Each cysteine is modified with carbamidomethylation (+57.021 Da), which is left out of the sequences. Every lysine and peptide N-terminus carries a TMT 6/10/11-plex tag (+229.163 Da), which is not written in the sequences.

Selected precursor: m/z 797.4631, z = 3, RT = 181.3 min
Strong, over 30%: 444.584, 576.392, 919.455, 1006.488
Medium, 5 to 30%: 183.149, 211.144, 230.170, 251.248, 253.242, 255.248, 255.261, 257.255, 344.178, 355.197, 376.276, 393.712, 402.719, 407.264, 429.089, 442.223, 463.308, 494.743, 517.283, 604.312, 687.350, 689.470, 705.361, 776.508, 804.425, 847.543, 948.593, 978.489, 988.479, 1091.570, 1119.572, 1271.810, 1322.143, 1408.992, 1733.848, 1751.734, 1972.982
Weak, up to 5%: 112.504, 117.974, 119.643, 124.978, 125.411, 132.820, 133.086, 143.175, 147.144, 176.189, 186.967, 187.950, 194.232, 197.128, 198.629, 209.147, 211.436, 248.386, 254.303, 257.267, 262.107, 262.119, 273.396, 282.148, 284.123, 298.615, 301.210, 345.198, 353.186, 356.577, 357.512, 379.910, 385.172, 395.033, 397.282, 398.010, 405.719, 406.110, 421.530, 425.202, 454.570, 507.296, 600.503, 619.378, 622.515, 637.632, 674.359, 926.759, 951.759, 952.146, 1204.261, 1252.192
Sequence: DATSTVDSLPLITASIISK
Match confidence: confident
Mods: only the fixed ones; Elemental formula: C100[13C]8H186N22[15N]2O35; Calculated mass: 2389.3722 Da; Share of listed intensity explained: 42%; Species: Cyprinodon variegatus; Measured neutral mass: 2389.367 Da; Order taken from the database: A2-T3, P10-I12
What each peak is:
| m/z | ion |
|---|---|
| 230.17 | cleaved tag |
| 345.20 | b1+ |
| 376.28 | y1+ |
| 463.31 | y2+ |
| 517.28 | b3+ |
| 576.39 | y3+ |
| 604.31 | b4+ |
| 687.35 | b5-H2O+ |
| 689.47 | y4+ |
| 705.36 | b5+ |
| 776.51 | y5+ |
| 804.43 | b6+ |
| 847.54 | y6+ |
| 919.46 | b7+ |
| 948.59 | y7+ |
| 978.49 | a8+ |
| 988.48 | b8-H2O+ |
| 1006.49 | b8+ |
| 1091.57 | a9+ |
| 1119.57 | b9+ |
| 1271.81 | y10+ |

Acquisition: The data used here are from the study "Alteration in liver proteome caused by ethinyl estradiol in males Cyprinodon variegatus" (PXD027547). Sample from Cyprinodon variegatus. Recorded for this sample: run type: fraction series; material: liver; sex: male; TMT mix: 5 ethinyl estradiol 100 ng/L pools and 5 solvent control (DMSO) pools; time: 7 days exposure. Digestion was done with trypsin. Instrument | LTQ Orbitrap Elite.